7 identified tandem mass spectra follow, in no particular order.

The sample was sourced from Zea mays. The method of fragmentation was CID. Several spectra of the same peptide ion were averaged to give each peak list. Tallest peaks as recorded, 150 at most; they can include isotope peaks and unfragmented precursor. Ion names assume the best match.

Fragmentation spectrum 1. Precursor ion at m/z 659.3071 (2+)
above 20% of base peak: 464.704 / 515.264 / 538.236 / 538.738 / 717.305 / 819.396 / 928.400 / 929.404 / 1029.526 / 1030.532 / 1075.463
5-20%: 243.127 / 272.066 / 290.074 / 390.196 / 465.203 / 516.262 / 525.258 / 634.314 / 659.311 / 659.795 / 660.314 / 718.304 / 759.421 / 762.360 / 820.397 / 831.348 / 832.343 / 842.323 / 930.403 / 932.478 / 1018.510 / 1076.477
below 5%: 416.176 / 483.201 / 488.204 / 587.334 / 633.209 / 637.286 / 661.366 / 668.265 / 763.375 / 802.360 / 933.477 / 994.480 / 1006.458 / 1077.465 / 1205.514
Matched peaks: y6 (717.305); y7 +N (831.348); y7^2 (416.176); y8 +P (928.400); y8^2 (464.704); y9 +F (1075.463); y9^2 (538.236); b2 +IE (243.127); b3 +F (390.196); y4-H2O (488.204); y8^2+i (465.203); y9^2+i (538.738); y6+i (718.304); y7+i (832.343); y8+i (929.404); y8+2i (930.403); y9+i (1076.477); y9+2i (1077.465)
Hits:
1) IEFPNPNEDSR, probability 0.90
Theoretical neutral mass: 1316.5997 Da; Matched intensity: 58%; Backbone bonds with an ion: 4 of 10

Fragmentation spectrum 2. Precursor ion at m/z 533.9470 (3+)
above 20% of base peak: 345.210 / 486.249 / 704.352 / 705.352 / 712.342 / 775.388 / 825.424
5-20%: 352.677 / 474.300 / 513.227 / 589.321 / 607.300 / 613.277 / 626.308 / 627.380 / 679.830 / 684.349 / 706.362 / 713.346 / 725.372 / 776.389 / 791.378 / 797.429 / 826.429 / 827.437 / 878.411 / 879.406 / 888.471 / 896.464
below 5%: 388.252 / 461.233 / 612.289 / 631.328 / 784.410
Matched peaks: y3 +PTK (345.210); y5 +FD (607.300); y6 +P (704.352); y6^2 (352.677); y7 +A (775.388); y8 +L (888.471); b4 (486.249); b6 +PE (712.342); b7 +L (825.424); b8 +A (896.464); a6 (684.349); a7 (797.429); y6+i (705.352); y6+2i (706.362); b6+i (713.346); y7+i (776.389); b7+i (826.429); b7+2i (827.437)
Hits:
1) KEEVPELAPFDPTK, probability 0.90
Theoretical neutral mass: 1598.8192 Da; Matched intensity: 79%; Backbone bonds with an ion: 6 of 13

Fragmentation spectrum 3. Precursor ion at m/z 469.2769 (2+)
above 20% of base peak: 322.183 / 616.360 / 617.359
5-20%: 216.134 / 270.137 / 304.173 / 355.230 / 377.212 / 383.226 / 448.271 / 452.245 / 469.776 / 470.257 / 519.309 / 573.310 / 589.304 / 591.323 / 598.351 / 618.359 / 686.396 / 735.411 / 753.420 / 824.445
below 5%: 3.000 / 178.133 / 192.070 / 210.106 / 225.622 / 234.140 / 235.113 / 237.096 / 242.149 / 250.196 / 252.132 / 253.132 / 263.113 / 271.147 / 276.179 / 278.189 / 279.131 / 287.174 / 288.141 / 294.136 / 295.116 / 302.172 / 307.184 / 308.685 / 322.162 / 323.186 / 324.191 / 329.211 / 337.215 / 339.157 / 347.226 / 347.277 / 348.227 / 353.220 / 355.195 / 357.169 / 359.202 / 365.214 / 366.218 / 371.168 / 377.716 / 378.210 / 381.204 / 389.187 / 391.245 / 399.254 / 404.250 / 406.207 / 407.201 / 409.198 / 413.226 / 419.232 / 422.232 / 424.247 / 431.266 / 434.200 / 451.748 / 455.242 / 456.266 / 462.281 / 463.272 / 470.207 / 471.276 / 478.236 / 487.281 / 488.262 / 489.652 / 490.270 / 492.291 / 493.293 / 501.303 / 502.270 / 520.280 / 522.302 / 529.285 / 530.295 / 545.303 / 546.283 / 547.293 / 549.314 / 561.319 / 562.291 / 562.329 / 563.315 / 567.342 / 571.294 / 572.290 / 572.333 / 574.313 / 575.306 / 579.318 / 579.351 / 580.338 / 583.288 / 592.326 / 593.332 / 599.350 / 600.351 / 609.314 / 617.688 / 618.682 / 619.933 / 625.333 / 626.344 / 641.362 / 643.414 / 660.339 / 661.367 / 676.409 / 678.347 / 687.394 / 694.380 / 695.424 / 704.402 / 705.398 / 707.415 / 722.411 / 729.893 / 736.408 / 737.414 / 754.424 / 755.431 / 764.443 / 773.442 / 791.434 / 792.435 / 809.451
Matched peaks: y2 +SK (234.140); y3 +L (347.226); y4 +T (448.271); y5 +A (519.309); y6 +P (616.360); y6^2 (308.685); y7 +H (753.420); y7^2 (377.212); y8 +A (824.445); b3 +LAH (322.183); b4 +P (419.232); b5 +A (490.270); b6 +T (591.323); b7 +L (704.402); b8 +S (791.434); y2-H2O (216.134); y3-H2O (329.211); y5-H2O (501.303); y6-H2O (598.351); y7-H2O (735.411); b3-H2O (304.173); b6-H2O (573.310); b7-H2O (686.396); a4 (391.245); a5 (462.281); a7 (676.409); internal HP (235.113); internal PAT-H2O (252.132); internal PAT (270.137); internal TLS (302.172); internal PATL (383.226); internal HPAT (407.201); internal PATLS (470.257); internal PAT-H2O+i (253.132); b3+i (323.186); y7^2+i (377.716); b6-H2O+i (574.313); b6+i (592.326); y6-H2O+i (599.350); y6-H2O+2i (600.351); y6+i (617.359); y6+2i (618.359); b7-H2O+i (687.394); b7+i (705.398); y7-H2O+i (736.408); y7-H2O+2i (737.414); y7+i (754.424); b8+i (792.435)
Hits:
1) LAHPATLSK, probability 0.99
Theoretical neutral mass: 936.5393 Da; Matched intensity: 65%; Backbone bonds with an ion: 8 of 8

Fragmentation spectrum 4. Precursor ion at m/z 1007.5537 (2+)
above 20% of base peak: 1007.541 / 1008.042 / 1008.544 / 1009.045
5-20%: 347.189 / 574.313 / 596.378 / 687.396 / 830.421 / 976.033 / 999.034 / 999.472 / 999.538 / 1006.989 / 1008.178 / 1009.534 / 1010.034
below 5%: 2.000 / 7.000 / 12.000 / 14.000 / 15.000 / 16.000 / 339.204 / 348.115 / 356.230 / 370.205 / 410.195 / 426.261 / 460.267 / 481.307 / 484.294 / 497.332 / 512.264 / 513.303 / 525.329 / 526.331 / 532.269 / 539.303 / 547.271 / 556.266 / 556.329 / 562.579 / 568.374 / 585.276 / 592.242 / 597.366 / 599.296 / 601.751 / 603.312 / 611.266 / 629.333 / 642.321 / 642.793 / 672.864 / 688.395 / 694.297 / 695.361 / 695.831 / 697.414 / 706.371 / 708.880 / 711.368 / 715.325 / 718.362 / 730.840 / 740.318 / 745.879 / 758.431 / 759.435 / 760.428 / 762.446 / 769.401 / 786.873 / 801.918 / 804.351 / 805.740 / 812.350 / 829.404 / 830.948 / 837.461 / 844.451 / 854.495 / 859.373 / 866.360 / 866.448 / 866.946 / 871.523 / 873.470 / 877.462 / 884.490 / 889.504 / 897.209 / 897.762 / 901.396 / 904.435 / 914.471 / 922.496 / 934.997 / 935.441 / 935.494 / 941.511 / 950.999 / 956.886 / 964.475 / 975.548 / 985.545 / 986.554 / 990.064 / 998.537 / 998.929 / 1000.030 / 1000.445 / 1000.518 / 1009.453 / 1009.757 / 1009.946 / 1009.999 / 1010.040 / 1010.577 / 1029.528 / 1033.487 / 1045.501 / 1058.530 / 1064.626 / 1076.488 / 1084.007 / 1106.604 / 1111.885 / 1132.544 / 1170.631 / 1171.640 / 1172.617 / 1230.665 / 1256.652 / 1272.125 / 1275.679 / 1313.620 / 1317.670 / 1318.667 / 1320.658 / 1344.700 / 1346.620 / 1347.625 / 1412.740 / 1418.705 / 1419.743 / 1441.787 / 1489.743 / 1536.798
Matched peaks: y3 +AEK (347.189); y4 +I (460.267); y5 +N (574.313); y6 +L (687.396); y7 +A (758.431); y8 +L (871.523); y9 +N (985.545); y11 +GQ (1170.631); y12 +M[+15.9949] (1317.670); y13 +T (1418.705); y14 +A (1489.743); y15^2 +L (801.918); y16^2 +G (830.421); y18^2 +LA (922.496); y19^2 +G (950.999); b6 (525.329); b7 +A (596.378); b8 +T (697.414); b9 +M[+15.9949] (844.451); b11 +GQ (1029.528); b13 +NL (1256.652); y8-NH3 (854.495); b10-CH4SO (837.461); b16-H2O (1536.798); a6 (497.332); a7 (568.374); parent-CH4SO^2 (975.548); parent-H2O^2 (998.537); parent-NH3^2 (999.034); parent^2 (1007.541); y6+i (688.395); y7+i (759.435); y7+2i (760.428); y9+i (986.554); parent-NH3^2+i (999.538); parent-NH3^2+2i (1000.030); parent-NH3^2+3i (1000.518); parent^2+i (1008.042); parent^2+2i (1008.544); parent^2+3i (1009.045); y11+i (1171.640); y12+i (1318.667)
Hits:
1) IGLAGLATM[+15.9949]GQNLALNIAEK, probability 0.99
Theoretical neutral mass: 2013.0929 Da; Matched intensity: 64%; Backbone bonds with an ion: 15 of 19

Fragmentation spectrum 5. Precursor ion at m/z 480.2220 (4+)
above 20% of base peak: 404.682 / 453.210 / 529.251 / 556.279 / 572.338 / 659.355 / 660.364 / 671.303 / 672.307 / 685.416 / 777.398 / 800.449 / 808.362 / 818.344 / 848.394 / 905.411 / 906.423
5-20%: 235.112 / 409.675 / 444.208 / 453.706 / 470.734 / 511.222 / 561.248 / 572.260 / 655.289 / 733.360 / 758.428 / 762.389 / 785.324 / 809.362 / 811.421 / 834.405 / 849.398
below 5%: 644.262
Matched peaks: y4 (556.279); y6 +HD (808.362); y6^2 (404.682); y7 +P (905.411); y7^2 (453.210); b7 (785.324); y7-H2O^2 (444.208); internal PH (235.112); y7^2+i (453.706); y6+i (809.362); y7+i (906.423)
Hits:
1) KHGTC[+57.0215]SNLDPHDYFAR, probability 0.90
Theoretical neutral mass: 1916.8588 Da; Matched intensity: 40%; Backbone bonds with an ion: 4 of 15

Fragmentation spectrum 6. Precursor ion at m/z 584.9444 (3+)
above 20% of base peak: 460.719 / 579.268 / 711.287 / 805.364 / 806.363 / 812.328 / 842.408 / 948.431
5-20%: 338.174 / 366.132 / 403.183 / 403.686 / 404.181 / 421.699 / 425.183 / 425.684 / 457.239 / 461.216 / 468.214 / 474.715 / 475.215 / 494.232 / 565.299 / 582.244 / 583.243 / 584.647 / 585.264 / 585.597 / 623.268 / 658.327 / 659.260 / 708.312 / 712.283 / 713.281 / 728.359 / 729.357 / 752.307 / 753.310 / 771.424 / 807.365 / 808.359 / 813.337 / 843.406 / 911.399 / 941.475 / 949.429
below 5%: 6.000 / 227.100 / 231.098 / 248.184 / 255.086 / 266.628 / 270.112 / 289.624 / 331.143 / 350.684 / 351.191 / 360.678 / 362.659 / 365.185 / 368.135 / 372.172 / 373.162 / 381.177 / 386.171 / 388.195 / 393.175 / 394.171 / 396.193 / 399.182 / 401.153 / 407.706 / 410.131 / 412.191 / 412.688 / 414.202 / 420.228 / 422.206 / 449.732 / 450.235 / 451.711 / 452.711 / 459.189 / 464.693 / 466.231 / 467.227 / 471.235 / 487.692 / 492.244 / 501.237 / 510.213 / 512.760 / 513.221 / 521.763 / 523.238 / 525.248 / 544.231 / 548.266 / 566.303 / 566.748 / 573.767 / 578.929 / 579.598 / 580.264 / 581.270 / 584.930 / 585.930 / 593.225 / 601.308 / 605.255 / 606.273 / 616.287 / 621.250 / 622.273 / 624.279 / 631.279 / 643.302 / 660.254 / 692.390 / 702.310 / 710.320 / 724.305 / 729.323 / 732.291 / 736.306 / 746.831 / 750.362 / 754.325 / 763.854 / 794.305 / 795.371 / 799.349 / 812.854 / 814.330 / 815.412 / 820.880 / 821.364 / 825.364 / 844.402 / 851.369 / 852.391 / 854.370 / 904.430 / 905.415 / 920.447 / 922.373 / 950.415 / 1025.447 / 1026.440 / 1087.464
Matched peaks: y3 +YER (467.227); y4 +D (582.244); y5 +E (711.287); y6 +T (812.328); y7 +V (911.399); y8 +N (1025.447); y8^2 (513.221); y11^2 +QVY (708.312); b3 +ISH (338.174); b4 +Q (466.231); b5 +V (565.299); b6 +Y (728.359); b7 +N (842.408); b7^2 (421.699); b8 +V (941.475); b8^2 (471.235); b9^2 +T (521.763); y6-H2O (794.305); b5-NH3 (548.266); b7-NH3 (825.364); b7-H2O^2 (412.688); b9-H2O^2 (512.760); parent-H2O^3 (578.929); parent-NH3^3 (579.268); parent^3 (584.930); internal HQV (365.185); b7^2+i (422.206); b5+i (566.303); parent-NH3^3+i (579.598); y4+i (583.243); y5+i (712.283); y5+2i (713.281); b6+i (729.357); y6+i (813.337); y6+2i (814.330); b7+i (843.406); b7+2i (844.402); y8+i (1026.440)
Hits:
1) ISHQVYNVTEDYER, probability 0.99
Theoretical neutral mass: 1751.8115 Da; Matched intensity: 34%; Backbone bonds with an ion: 9 of 13

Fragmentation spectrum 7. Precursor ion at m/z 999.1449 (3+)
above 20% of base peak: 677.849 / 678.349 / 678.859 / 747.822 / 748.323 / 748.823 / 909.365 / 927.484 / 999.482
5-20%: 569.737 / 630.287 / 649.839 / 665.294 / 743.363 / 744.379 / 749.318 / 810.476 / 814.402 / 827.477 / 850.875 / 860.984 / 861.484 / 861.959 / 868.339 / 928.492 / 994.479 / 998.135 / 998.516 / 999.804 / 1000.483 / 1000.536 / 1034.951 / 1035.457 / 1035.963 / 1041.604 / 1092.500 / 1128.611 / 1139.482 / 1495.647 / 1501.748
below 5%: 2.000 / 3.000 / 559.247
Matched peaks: y6 (665.294); y8 +ED (909.365); y10^2 +TQ (569.737); y14^2 (747.822); y20^2 (1034.951); b6 (559.247); b7 +A (630.287); b8 +L (743.363); b9 +A (814.402); b10 +I (927.484); b16 (1501.748); y14^2+i (748.323); y14^2+2i (748.823); y14^2+3i (749.318); b10+i (928.492); y20^2+i (1035.457); y20^2+2i (1035.963)
Hits:
1) LGGMAEALAIAADLGFPASTTQEDQTSSDK, probability 0.90
Theoretical neutral mass: 2994.4128 Da; Matched intensity: 54%; Backbone bonds with an ion: 9 of 29